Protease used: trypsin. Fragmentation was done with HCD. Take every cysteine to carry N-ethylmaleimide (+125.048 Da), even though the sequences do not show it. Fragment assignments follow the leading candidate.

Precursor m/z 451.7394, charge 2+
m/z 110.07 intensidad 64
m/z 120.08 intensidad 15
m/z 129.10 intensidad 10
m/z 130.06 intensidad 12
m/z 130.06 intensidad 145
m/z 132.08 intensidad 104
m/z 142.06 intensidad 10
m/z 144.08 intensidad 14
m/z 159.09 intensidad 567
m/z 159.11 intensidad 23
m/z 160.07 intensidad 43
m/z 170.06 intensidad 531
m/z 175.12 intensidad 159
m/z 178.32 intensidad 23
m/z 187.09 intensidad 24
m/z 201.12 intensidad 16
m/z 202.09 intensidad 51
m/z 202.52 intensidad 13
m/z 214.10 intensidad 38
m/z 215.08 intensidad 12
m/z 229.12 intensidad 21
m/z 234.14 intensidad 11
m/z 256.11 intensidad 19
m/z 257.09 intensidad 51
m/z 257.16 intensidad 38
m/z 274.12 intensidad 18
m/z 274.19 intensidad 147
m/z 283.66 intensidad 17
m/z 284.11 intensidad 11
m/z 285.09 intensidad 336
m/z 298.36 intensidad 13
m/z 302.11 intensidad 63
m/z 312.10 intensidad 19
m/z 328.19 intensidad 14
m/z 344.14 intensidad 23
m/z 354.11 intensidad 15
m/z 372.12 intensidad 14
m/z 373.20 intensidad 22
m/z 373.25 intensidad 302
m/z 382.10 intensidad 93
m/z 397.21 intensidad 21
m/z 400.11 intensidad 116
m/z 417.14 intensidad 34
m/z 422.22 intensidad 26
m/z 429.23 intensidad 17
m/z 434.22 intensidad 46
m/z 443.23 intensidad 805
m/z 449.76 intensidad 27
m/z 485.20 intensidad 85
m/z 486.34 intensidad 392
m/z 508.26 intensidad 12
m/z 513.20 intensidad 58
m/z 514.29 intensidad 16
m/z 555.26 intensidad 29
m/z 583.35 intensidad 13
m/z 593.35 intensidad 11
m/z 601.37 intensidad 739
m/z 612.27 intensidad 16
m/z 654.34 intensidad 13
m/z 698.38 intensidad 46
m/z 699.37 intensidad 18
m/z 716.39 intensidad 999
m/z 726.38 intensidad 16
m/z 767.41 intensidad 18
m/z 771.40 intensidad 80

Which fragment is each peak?
y1 +R at 175.12 | y2 +V at 274.19 | y3 +V at 373.25 | y4 +L at 486.34 | y5 +D at 601.37 | y6 +D at 716.39 | b2 +WD at 302.11 | b3 +D at 417.14 | y2-NH3 at 257.16 | y6-H2O at 698.38 | y6-NH3 at 699.37 | b2-H2O at 284.11 | a2 at 274.12 | precursor-NH3²⁺ at 443.23 | int. DL-CO at 201.12 | int. DL at 229.12 | int. DLV at 328.19 | int. DDL at 344.14 | imm(W) at 159.09

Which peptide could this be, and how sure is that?
WDDLVVR, probability 0.99

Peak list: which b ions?
b2 and b3.

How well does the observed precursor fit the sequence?
The calculated m/z comes out at 451.7402, for an error of -1.7 ppm.